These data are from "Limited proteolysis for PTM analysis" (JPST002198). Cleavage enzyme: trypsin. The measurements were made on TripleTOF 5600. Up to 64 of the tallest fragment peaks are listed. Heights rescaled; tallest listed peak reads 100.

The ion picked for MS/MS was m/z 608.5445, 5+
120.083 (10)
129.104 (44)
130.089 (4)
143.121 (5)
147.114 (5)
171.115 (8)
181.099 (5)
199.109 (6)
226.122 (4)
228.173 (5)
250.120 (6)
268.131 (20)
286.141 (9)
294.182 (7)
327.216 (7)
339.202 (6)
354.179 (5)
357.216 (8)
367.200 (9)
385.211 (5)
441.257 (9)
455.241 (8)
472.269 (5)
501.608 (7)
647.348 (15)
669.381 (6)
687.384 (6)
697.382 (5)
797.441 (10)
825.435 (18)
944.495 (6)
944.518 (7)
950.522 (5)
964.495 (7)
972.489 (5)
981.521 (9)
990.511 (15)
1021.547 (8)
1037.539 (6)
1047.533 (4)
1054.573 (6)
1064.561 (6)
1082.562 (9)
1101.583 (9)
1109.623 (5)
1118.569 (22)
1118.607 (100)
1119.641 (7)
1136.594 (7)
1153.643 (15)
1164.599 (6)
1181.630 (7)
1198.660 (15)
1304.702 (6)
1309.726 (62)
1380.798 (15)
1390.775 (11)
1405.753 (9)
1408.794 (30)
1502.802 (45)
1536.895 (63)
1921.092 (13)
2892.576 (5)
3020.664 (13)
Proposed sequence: VARNPRTGETVKVKPTSVPAFRPGAQFK
Probability: 0.99
Modified residues: none
Chemical formula: C136H224N42O37
Error: -2.5 ppm
Explained intensity: 65%
Residues whose order the peaks leave open: V1-A2, P5-E9, S17-V18, F21-R22, P23-Q26
Fragment annotation:
| m/z | ion |
|---|---|
| 120.08 | Imm-F |
| 130.09 | y1-NH3 |
| 147.11 | y1 |
| 171.12 | b2 |
| 286.14 | internal PTS |
| 294.18 | y2 |
| 327.22 | b3 |
| 339.20 | b6-NH3^2+ |
| 441.26 | b4 |
| 501.61 | y14^3+ |
| 647.35 | y6 |
| 950.52 | y8 |
| 964.50 | b9-NH3 |
| 981.52 | b9 |
| 1021.55 | y9 |
| 1054.57 | a10 |
| 1064.56 | b10-H2O |
| 1082.56 | b10 |
| 1101.58 | y10-NH3 |
| 1109.62 | b21-H2O^2+ |
| 1118.61 | y10 |
| 1153.64 | a11 |
| 1164.60 | b11-NH3 |
| 1181.63 | b11 |
| 1304.70 | y12 |
| 1309.73 | b12 |
| 1380.80 | a13 |
| 1390.78 | b13-H2O |
| 1405.75 | y13 |
| 1408.79 | b13 |
| 1502.80 | y14 |
| 1536.90 | b14 |
| 1921.09 | b18 |
| 2892.58 | b27 |